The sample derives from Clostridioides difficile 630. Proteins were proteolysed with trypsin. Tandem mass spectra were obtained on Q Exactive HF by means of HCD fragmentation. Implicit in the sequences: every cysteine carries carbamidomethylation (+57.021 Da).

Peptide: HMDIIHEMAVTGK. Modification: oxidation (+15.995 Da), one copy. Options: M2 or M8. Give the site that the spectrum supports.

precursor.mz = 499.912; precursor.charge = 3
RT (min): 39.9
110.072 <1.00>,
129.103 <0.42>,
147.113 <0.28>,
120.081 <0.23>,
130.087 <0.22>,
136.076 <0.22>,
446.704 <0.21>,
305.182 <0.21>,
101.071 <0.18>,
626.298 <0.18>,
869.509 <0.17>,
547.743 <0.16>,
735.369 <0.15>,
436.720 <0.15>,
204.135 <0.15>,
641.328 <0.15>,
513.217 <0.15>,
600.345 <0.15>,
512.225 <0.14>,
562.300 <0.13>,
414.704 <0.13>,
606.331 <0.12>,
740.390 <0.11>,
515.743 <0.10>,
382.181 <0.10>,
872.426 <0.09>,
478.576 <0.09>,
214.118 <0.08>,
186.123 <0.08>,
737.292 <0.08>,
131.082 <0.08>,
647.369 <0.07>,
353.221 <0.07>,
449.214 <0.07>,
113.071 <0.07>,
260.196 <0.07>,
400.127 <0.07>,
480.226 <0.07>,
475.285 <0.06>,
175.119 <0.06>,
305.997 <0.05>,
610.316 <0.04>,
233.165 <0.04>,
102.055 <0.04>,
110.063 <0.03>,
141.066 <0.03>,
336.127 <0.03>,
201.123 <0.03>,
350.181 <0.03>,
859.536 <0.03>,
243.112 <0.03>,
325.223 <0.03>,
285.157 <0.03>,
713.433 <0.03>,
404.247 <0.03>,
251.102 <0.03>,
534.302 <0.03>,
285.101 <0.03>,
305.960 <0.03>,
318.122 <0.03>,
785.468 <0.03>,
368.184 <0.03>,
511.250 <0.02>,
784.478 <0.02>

Ion(s) b7^2+ at 446.704, b5 at 626.298 and y7 at 735.369: match for M2, no match for M8. Localized to M2: HM[+15.9949]DIIHEMAVTGK.

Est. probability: 99%
Fragment matches:
| m/z | ion |
|---|---|
| 102.055 | immonium E |
| 110.072 | immonium H |
| 129.103 | y1-H2O |
| 130.087 | y1-NH3 |
| 147.113 | y1 |
| 186.123 | y2-H2O |
| 201.123 | internal VT |
| 204.135 | y2 |
| 285.101 | b2 |
| 305.182 | y3 |
| 368.184 | y7^2+ |
| 382.181 | b6^2+ |
| 400.127 | b3 |
| 404.247 | y4 |
| 436.720 | y8^2+ |
| 446.704 | b7^2+ |
| 449.214 | b4-CH4SO |
| 475.285 | y5 |
| 478.576 | prec-CH4SO^3+ |
| 512.225 | b8^2+ |
| 513.217 | b4 |
| 547.743 | b9^2+ |
| 562.300 | b5-CH4SO |
| 606.331 | y6 |
| 626.298 | b5 |
| 735.369 | y7 |
| 872.426 | y8 |